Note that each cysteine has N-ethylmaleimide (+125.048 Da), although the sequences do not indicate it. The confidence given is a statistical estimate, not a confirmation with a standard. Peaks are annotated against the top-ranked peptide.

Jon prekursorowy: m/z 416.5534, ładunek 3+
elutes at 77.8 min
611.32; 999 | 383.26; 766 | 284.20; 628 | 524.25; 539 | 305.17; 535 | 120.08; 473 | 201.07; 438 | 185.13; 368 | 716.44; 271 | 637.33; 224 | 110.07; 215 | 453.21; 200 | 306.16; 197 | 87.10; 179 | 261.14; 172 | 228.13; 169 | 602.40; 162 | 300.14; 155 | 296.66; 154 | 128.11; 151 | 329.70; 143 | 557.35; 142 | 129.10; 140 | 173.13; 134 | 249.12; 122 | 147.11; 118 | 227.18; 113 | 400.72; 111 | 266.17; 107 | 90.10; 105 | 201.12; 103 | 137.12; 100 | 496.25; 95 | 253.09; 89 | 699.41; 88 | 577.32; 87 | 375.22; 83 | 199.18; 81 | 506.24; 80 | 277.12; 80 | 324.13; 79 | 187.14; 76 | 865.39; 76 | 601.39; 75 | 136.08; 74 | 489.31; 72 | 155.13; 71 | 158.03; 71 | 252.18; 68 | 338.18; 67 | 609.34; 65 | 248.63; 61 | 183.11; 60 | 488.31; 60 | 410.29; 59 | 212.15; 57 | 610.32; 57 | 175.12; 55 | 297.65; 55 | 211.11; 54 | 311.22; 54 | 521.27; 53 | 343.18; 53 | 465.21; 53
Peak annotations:
- 185.13: y1
- 284.20: y2
- 383.26: y3
- 611.32: y4
- 306.16: y4^2+
- 201.12: b2
- 338.18: b3
- 453.21: b4
- 524.25: b5
- 637.33: b6
- 865.39: b7
- 297.65: y4-NH3^2+
- 183.11: b2-H2O
- 506.24: b5-H2O
- 173.13: a2
- 496.25: a5
- 609.34: a6
- 253.09: internal HD
- 324.13: internal HDA
- 110.07: immonium H
Candidate: SIHDAICVVR[Label:13C(6)15N(4)]
How sure: about even, 50%
Other contenders: SLHDALCVVR[Label:13C(6)15N(4)] [about even, 50%]
Mass alone cannot separate the I and L versions.

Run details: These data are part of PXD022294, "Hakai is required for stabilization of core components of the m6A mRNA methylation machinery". Species sampled: Drosophila melanogaster. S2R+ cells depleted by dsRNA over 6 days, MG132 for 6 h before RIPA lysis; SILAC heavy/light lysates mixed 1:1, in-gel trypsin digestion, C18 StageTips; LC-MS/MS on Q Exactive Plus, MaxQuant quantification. Conditions of this sample: strain: S2R+; material: cells; silac mix: Hakai knockdown (heavy) vs lacZ control knockdown (light), forward. The digest was prepared with trypsin. Acquisition details: instrument Q Exactive Plus, fragmentation HCD.